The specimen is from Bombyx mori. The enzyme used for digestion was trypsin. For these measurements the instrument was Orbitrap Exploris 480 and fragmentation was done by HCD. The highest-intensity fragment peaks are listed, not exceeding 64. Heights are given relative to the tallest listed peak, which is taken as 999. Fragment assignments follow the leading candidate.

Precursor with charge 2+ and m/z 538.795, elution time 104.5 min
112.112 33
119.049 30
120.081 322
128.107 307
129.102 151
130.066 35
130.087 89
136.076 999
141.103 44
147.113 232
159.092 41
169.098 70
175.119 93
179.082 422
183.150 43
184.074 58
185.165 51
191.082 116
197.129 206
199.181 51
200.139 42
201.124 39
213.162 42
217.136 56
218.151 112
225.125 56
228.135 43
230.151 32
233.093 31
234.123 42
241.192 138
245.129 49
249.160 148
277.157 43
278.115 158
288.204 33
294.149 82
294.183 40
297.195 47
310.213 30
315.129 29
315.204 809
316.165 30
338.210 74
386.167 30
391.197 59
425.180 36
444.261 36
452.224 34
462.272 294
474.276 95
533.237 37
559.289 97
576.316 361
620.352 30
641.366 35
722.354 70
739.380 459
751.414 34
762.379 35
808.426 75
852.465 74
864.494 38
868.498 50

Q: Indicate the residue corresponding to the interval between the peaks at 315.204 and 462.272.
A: Delta = 147.068; match: phenylalanine (F) (residue mass 147.068).

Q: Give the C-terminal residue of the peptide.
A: That is lysine (K).

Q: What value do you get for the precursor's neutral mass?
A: Take the m/z, subtract 1.00728, multiply what remains by 2, and you get 1075.575 Da.

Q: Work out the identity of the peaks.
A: 147.113 -> y1, 218.151 -> y2, 315.204 -> y3, 462.272 -> y4, 576.316 -> y5, 739.380 -> y6, 852.465 -> y7, 225.125 -> b2, 338.210 -> b3, 762.379 -> b6, 129.102 -> y1-H2O, 130.087 -> y1-NH3, 200.139 -> y2-H2O, 201.124 -> y2-NH3, 297.195 -> y3-H2O, 444.261 -> y4-H2O, 559.289 -> y5-NH3, 722.354 -> y6-NH3, 197.129 -> a2, 310.213 -> a3, 141.103 -> int. PA-CO, 169.098 -> int. PA, 217.136 -> int. FP-CO, 245.129 -> int. FP, 249.160 -> int. LY-CO, 277.157 -> int. LY, 278.115 -> int. YN, 316.165 -> int. FPA, 391.197 -> int. LYN, 425.180 -> int. YNF, 120.081 -> imm. F, 136.076 -> imm. Y

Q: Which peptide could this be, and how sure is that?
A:
* [Gln->pyro-Glu]-QLLYNFPAK	0.99

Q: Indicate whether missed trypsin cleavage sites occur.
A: None present.

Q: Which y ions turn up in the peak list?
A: y1, y2, y3, y4, y5, y6 and y7.